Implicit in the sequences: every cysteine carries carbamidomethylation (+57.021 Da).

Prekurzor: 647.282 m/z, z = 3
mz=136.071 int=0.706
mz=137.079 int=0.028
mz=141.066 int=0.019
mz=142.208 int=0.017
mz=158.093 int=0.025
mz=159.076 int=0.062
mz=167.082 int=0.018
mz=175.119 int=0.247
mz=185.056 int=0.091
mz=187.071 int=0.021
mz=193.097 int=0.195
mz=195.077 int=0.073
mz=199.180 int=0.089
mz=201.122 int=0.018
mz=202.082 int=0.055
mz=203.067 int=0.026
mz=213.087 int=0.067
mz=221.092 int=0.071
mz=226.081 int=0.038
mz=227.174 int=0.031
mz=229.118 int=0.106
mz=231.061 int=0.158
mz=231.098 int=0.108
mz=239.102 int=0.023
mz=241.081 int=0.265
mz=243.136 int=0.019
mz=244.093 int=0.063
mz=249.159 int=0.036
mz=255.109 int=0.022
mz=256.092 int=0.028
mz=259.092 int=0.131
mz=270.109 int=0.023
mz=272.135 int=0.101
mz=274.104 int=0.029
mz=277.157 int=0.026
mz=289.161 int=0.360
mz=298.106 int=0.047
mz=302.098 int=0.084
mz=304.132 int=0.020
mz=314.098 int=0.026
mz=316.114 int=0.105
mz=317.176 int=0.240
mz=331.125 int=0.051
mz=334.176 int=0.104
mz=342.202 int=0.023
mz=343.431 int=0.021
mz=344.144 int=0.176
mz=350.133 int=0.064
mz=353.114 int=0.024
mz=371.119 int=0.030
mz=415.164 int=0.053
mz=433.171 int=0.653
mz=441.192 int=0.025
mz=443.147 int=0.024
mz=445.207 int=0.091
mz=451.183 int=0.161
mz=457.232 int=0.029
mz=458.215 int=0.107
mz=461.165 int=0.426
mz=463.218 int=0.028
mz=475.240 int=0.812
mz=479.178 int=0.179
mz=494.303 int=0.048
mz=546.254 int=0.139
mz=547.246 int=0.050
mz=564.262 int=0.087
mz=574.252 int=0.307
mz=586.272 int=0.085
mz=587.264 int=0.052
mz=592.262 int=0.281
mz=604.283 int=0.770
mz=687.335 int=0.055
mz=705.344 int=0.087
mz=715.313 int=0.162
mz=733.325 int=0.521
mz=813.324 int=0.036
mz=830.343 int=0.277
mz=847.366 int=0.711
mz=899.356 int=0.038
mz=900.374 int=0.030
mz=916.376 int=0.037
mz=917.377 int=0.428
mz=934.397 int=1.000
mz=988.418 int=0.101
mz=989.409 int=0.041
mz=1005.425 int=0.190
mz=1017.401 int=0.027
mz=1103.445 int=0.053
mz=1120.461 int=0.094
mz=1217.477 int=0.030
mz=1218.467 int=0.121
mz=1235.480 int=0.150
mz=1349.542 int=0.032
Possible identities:
- EEGYILDDASNEEWNR | 0.99
Modifications: none | Elemental formula: C82H118N22O33 | Matched intensity: 78% | Bonds covered: 14 of 15 | Source protein: DNA ligase (SMACR_00082, A0A8S8ZKB7)
Assignments: 141.066: internal-AS-H2O; 158.093: y1-NH3; 159.076: internal-AS; 175.119: y1; 187.071: internal-EG; 193.097: internal-GY-CO; 199.180: internal-IL-CO; 201.122: internal-LD-CO; 202.082: internal-SN; 203.067: internal-DD-CO; 221.092: internal-GY; 226.081: internal-NE-H2O; 227.174: internal-IL; 229.118: internal-LD; 231.061: internal-DD; 231.098: a2; 241.081: b2-H2O; 244.093: internal-NE; 256.092: internal-DAS-H2O; 259.092: b2; 272.135: y2-NH3; 274.104: internal-DAS; 289.161: y2; 298.106: b3-H2O; 302.098: internal-DDA; 316.114: b3; 331.125: internal-SNE; 334.176: internal-GYI; 342.202: internal-ILD; 344.144: internal-LDD; 350.133: internal-EGY; 451.183: a4; 457.232: y3-H2O; 458.215: y3-NH3; 461.165: b4-H2O; 463.218: internal-EGYI; 475.240: y3; 479.178: b4; 564.262: a5; 574.252: b5-H2O; 586.272: y4-H2O; 587.264: y4-NH3; 592.262: b5; 604.283: y4; 687.335: b6-H2O; 705.344: b6; 715.313: y5-H2O; 733.325: y5; 830.343: y6-NH3; 847.366: y6; 917.377: b8-H2O; 934.397: y7; 988.418: b9-H2O; 1005.425: y8; 1103.445: y9-NH3; 1120.461: y9; 1217.477: y10-H2O; 1218.467: y10-NH3; 1235.480: y10

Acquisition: The sample was prepared from Sordaria macrospora. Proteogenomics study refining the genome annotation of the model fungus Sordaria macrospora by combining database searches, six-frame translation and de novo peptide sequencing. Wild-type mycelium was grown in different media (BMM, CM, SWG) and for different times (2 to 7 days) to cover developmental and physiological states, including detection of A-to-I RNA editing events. Protein cleavage by trypsin.